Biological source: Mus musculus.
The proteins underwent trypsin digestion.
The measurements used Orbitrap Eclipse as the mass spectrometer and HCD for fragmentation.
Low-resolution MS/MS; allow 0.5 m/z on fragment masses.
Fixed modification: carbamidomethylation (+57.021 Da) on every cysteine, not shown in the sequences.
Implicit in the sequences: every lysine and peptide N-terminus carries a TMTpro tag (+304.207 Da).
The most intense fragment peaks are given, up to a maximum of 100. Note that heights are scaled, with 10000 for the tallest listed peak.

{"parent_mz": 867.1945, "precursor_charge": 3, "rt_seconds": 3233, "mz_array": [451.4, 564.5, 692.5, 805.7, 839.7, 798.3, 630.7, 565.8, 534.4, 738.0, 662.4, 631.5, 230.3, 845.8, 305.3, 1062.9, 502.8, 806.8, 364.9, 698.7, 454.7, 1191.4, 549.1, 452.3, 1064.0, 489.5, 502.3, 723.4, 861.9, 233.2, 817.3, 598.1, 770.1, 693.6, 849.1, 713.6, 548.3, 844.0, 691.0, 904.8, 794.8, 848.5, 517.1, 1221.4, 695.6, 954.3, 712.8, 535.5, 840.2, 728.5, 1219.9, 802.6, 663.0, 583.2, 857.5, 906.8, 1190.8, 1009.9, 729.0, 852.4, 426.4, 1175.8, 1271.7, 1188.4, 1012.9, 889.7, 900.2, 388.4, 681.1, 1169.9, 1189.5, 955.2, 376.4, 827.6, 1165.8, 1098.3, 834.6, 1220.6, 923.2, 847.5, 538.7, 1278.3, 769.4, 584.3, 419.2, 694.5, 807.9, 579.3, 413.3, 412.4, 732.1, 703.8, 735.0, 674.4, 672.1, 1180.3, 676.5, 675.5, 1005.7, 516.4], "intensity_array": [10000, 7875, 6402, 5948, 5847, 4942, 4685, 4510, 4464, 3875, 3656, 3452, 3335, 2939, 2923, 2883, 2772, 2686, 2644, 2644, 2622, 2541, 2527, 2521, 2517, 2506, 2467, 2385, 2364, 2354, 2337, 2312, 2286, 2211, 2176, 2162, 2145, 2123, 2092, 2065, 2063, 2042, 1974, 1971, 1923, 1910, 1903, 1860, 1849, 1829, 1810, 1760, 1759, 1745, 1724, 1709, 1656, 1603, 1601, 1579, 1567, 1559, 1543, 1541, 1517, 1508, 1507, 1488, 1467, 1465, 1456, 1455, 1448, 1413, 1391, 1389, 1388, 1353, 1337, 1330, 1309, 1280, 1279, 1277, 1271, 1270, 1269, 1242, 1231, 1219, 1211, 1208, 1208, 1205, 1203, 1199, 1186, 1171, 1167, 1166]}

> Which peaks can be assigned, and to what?
y(1) +K (451.4); y(2) +L (564.5); y(3) +Q (692.5); y(4) +L (805.7); y(5) +V (904.8); y(6) +T (1005.7); y(8) +LG (1175.8); y(10)++ +ET (703.8); b(2)++ +KN (426.4); b(5)++ +PM(ox)V (598.1); b(6)++ +E (662.4); b(8)++ +TL (769.4); b(9)++ +G (798.3); b(10)++ +T (848.5); b(2)-NH3 (834.6); b(10)-H2O++ (839.7); y(1) 13C (452.3); y(3) 13C (693.6); y(4) 13C (806.8)

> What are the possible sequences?
KNPM(ox)VETLGTVLQLK
Reliability: 99%

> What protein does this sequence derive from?
Tyrosine-protein phosphatase non-receptor type 11 (Ptpn11, P35235), residues 199 to 213.

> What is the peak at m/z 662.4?
For m/z 662.4, the assignment is b(6)++: the first 6 residues (KNPMVE), charge 2+.

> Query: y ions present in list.
y1, y2, y3, y4, y5, y6, y8 and y10.